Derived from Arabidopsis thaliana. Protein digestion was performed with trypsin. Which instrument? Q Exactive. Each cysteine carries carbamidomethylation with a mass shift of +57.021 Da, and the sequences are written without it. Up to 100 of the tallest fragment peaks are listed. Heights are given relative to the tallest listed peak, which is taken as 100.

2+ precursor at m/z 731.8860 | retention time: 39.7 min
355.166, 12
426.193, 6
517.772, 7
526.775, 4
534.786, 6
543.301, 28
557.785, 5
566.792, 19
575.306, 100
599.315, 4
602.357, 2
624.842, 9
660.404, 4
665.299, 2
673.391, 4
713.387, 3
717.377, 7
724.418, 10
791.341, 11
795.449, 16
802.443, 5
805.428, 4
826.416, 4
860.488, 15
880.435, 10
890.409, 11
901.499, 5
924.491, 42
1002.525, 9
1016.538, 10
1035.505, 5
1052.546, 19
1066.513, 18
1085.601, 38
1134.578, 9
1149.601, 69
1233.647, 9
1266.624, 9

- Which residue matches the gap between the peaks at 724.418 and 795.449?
  Here the gap is 71.031, a match for alanine (A) with its residue mass of 71.037.

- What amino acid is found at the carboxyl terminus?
  Lysine [K].

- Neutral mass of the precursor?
  Result 1461.757 Da; calc: (m/z − 1.00728) × 2.

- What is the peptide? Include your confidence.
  {"VDVPQEAFM[Oxidation]AVLK": "confident, 99%"}

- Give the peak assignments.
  {"int(PQE)": 355.166, "y9-H2O++": 517.772, "y9++": 526.775, "y10-NH3++": 566.792, "y10++": 575.306, "y11++": 624.842, "y6": 724.418, "y7": 795.449, "y8-CH4SO": 860.488, "y8": 924.491, "y9-NH3": 1035.505, "y9": 1052.546, "y10-CH4SO": 1085.601, "y10": 1149.601}

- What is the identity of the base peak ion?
  m/z 575.306 represents y10++, namely the last 10 residues (PQEAFMAVLK), charge 2+.

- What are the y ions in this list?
  y6, y7, y8, y9, y10 and y11.

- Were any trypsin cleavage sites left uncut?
  Missed cleavages: none.